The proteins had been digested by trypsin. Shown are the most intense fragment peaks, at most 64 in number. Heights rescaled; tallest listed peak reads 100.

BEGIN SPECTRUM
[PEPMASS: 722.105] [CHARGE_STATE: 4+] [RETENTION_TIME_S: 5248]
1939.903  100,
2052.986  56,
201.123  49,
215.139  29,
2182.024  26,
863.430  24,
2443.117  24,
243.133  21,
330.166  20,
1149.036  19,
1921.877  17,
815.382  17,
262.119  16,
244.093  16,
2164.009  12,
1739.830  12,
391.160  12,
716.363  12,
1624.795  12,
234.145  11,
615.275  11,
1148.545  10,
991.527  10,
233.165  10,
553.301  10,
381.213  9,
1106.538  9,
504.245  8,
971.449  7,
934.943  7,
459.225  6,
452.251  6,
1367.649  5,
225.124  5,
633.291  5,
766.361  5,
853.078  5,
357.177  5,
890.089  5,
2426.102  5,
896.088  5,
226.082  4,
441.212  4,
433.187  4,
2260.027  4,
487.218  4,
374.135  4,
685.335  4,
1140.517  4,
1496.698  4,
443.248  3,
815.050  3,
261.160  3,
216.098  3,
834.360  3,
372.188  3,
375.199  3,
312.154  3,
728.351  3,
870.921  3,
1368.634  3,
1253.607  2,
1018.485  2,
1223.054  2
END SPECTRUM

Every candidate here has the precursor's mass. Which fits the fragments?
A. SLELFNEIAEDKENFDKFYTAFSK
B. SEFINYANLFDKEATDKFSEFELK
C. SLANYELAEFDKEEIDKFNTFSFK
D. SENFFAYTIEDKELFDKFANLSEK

Final answer: A, SLELFNEIAEDKENFDKFYTAFSK.

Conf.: 99%
Peak identities: 201.123 b2 | 215.139 int. LE-CO | 216.098 int. NE-CO | 225.124 int. LE-H2O | 226.082 int. NE-H2O | 233.165 int. LF-CO | 234.145 y2 | 243.133 int. LE | 244.093 int. NE | 261.160 int. LF | 262.119 int. FN | 312.154 b3-H2O | 330.166 b3 | 357.177 int. NEI | 372.188 int. KEN | 381.213 y3 | 391.160 int. FNE | 443.248 b4 | 452.251 y4 | 487.218 int. DKEN | 504.245 int. ELFN | 553.301 y5 | 716.363 y6 | 815.050 y20^3+ | 815.382 b7-H2O | 863.430 y7 | 934.943 y15^2+ | 991.527 y8 | 1018.485 y17-NH3^2+ | 1106.538 y9 | 1148.545 y19^2+ | 1253.607 y10 | 1367.649 y11 | 1496.698 y12 | 1624.795 y13 | 1739.830 y14 | 1921.877 y16-H2O | 1939.903 y16 | 2052.986 y17 | 2164.009 y18-H2O | 2182.024 y18 | 2426.102 y20-NH3 | 2443.117 y20